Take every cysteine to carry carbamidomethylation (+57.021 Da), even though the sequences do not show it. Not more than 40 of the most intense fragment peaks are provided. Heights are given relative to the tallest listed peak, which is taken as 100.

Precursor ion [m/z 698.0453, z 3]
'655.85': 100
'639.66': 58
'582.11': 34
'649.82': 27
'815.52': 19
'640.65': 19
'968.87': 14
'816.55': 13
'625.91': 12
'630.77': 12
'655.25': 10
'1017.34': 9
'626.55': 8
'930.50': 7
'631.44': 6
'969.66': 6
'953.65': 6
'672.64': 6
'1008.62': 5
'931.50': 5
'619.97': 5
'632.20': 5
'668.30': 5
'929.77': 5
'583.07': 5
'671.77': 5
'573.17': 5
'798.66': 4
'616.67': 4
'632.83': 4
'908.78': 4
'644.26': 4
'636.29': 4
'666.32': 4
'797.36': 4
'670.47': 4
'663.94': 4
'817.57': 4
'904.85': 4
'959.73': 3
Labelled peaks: 815.52 y7+; 930.50 y8+ +D; 968.87 y17++; 582.11 b10++; 639.66 b11++ +D; 625.91 b16+++; 649.82 b17+++ +A; 630.77 b11-H2O++ or b11-NH3++; 816.55 y7+ isotope; 931.50 y8+ isotope
Proposed peptides:
1. RPLRPQVVTDDNRTPEAK (confidence 90%)
PTMs: none
Formula: C88H150N30O29
Backbone bonds with an ion: 5 of 17
Species: Bos taurus

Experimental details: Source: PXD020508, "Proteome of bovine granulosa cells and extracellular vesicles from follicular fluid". The sample was taken from Bos taurus. The sample: material: follicular fluid extracellular vesicles; setting: small antral follicles 3-6 mm; extract: SDS-PAGE 10 bands, in-gel trypsin digest. Enzyme used for proteolysis: trypsin. Mass spectrometer used: LTQ Orbitrap Velos. Fragment m/z values are accurate only to about 0.5.